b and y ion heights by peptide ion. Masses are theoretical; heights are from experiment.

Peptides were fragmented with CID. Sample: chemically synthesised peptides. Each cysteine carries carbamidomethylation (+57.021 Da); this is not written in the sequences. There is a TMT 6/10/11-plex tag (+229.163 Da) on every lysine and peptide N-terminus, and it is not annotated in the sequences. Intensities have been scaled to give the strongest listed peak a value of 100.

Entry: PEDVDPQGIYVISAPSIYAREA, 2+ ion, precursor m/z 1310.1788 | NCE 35
456.266 3 b2
571.292 16 b3
609.299 1 y5
670.361 3 b4
785.388 59 b5
906.468 9 y8
977.505 3 y9
1010.499 2 b7
1064.537 8 y10
1067.521 1 b8
1177.621 6 y11
1180.605 5 b9
1265.655 4 b21++
1276.690 4 y12
1343.668 3 b10
1439.753 5 y13
1442.736 5 b11
1552.837 2 y14
1555.821 6 b12
1609.858 4 y15
1642.853 2 b13
1713.890 4 b14
1834.970 100 y17
1949.997 4 y18

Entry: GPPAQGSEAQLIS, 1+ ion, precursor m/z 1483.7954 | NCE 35
552.334 5 b4
680.393 13 b5
737.414 4 b6
824.446 7 b7
953.489 26 b8
1024.526 21 b9
1100.558 1 y11
1152.585 62 b10
1197.611 36 y12
1265.669 85 b11
1378.753 100 b12

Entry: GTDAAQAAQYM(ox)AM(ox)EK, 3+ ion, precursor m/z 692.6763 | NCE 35
326.681 3 y3++
362.199 10 y4++
376.276 83 y1
388.239 3 b2
435.717 28 y5++
503.266 14 b3
505.318 59 y2
517.248 90 y6++
574.303 34 b4
581.278 45 y7++
616.796 52 y8++
645.341 55 b5
652.354 100 y3
716.344 14 y10++
723.391 97 y4
751.863 14 y11++
773.399 48 b6
787.381 21 y12++
844.436 48 b7
870.426 72 y5
895.419 14 y14++
915.473 83 b8
1033.490 52 y6
1043.532 86 b9
1161.548 17 y7
1206.595 24 b10
1232.585 3 y8
1353.631 10 b11
1424.668 7 b12

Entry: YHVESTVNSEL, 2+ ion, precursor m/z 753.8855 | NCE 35
348.177 2 y3
393.234 1 b1
462.219 4 y4
473.745 4 b6++
523.279 5 b7++
530.292 5 b2
561.288 2 y5
580.301 30 b8++
623.817 27 b9++
629.361 10 b3
662.336 3 y6
688.338 100 b10++
758.403 3 b4
845.435 4 b5
878.410 2 y8
946.483 7 b6
977.479 1 y9
1045.552 22 b7
1159.594 5 b8
1246.627 2 b9

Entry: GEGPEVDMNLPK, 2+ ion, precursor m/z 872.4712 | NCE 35
287.192 3 b1
376.276 11 y1
416.234 18 b2
473.328 100 y2
570.308 2 b4
586.413 11 y3
587.821 1 y8++
636.347 3 y9++
699.351 30 b5
700.456 15 y4
798.419 20 b6
831.496 71 y5
913.446 91 b7
946.523 20 y6
1044.487 10 b8
1045.591 17 y7
1158.530 39 b9
1174.634 1 y8
1271.687 64 y9
1328.708 20 y10
1368.667 2 b11
1457.751 2 y11

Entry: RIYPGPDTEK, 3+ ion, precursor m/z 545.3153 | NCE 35
193.639 3 b1++
250.181 3 b2++
331.713 10 b3++
376.276 28 y1
380.239 8 b4++
386.271 6 b1
408.750 12 b5++
409.727 14 y5++
438.237 1 y6++
457.276 12 b6++
486.764 7 y7++
499.355 3 b2
505.318 19 y2
514.790 100 b7++
565.314 5 b8++
568.295 4 y8++
606.366 96 y3
629.835 9 b9++
662.419 14 b3
721.393 15 y4
816.493 12 b5
818.446 11 y5
875.467 8 y6
972.520 5 y7
1028.573 5 b7

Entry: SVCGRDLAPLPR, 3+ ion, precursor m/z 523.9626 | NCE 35
175.119 7 y1
241.658 4 y4++
272.172 12 y2
277.176 1 y5++
317.202 3 b1
385.256 2 y3
395.216 26 b5++
416.271 13 b2
452.729 76 b6++
469.283 2 y8++
482.309 46 y4
497.793 14 y9++
509.271 21 b7++
544.790 28 b8++
553.346 19 y5
576.301 10 b3
577.809 5 y10++
593.316 29 b9++
627.343 11 y11++
633.323 5 b4
649.858 100 b10++
666.430 35 y6
698.384 16 b11++
781.457 13 y7
1088.572 2 b8

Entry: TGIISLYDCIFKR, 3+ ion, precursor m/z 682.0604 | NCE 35
331.218 3 b1
388.239 3 b2
396.768 1 y4++
476.784 100 y5++
501.323 9 b3
532.377 1 y2
534.297 3 y6++
614.407 8 b4
615.829 4 y7++
672.371 3 y8++
701.440 5 b5
715.887 7 y9++
772.429 11 y10++
814.524 7 b6
828.971 2 y11++
857.482 14 y12++
935.531 11 b12++
952.560 3 y5
977.587 3 b7
1067.587 1 y6
1092.614 26 b8
1230.650 2 y7
1252.645 1 b9